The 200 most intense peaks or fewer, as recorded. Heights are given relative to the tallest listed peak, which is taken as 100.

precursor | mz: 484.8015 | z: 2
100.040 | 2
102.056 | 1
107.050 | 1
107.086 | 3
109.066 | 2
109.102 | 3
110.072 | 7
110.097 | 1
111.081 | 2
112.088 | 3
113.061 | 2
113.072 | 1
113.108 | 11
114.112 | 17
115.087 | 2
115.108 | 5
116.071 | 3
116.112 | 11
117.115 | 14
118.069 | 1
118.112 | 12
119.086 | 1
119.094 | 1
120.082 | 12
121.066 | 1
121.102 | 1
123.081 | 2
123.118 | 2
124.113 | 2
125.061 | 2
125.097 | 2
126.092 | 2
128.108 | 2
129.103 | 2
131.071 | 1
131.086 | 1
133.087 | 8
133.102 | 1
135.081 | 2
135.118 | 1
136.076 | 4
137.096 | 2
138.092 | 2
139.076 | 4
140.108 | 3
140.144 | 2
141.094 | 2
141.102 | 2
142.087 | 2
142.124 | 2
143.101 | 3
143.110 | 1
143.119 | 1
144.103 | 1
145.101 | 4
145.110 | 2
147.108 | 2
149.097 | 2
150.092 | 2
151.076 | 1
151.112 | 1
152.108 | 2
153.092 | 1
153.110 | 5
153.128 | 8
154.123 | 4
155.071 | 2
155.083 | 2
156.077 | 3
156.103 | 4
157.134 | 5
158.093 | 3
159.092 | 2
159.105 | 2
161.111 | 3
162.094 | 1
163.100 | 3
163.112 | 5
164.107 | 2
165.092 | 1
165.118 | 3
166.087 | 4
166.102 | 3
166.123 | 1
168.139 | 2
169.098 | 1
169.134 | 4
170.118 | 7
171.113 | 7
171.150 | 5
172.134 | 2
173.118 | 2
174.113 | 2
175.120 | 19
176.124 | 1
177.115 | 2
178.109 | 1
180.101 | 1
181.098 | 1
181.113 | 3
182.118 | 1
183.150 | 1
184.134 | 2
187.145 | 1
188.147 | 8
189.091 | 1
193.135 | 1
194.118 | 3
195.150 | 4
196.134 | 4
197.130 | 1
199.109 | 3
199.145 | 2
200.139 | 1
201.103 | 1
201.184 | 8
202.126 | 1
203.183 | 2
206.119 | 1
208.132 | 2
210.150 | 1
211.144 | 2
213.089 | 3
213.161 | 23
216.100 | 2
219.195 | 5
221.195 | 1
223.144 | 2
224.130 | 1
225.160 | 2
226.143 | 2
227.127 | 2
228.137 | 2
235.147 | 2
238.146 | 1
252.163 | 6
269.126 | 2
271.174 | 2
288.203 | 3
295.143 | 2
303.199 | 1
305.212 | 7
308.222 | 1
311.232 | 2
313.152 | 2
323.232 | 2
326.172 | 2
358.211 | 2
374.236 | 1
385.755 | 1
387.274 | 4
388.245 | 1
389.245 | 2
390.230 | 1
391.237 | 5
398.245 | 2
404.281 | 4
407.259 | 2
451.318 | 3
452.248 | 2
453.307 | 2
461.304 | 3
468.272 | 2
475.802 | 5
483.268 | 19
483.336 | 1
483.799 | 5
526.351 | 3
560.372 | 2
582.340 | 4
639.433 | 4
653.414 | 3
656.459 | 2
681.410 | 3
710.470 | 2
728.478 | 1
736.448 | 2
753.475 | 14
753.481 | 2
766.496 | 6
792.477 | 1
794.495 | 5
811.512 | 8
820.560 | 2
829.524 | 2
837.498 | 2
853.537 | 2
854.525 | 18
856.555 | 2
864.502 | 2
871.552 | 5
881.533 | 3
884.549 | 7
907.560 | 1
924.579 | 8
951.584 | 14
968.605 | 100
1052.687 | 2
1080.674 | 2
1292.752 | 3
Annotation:
mz,ion
175.120,y1 +R
288.203,y2 +L
387.274,y3 +V
656.459,y5 +LR
385.755,y6(2+) +N
871.552,y7 +T
199.109,b2 +PT
313.152,b3 +N
582.340,b5 +LR
681.410,b6 +V
794.495,b7 +L
158.093,y1-NH3
526.351,y4-NH3
639.433,y5-NH3
753.475,y6-NH3
853.537,y7-H2O
854.525,y7-NH3
181.098,b2-H2O
295.143,b3-H2O
171.113,a2
653.414,a6
766.496,a7
475.802,p-H2O(2+)
968.605,p
112.088,imm R-NH3
176.124,y1 M+1
ID: PTNLRVLR
Conf.: confident
Could also be: none in contention
Modifications: none; Chemical formula: C42H77N15O11; Theoretical neutral mass: 967.5927 Da; Error: -4.4 ppm; Matched intensity: 29%; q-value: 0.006; Stretches of unproven order: L4-R5

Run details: Organism of origin: Homo sapiens. Conditions of this sample: material: wound scraping; clinical group: neuropathic diabetic foot ulcer. The proteins had been digested by trypsin. The measurements were made on Q Exactive. The peak lists were processed by MaxQuant, which moves fragments of known charge to their 1+ m/z.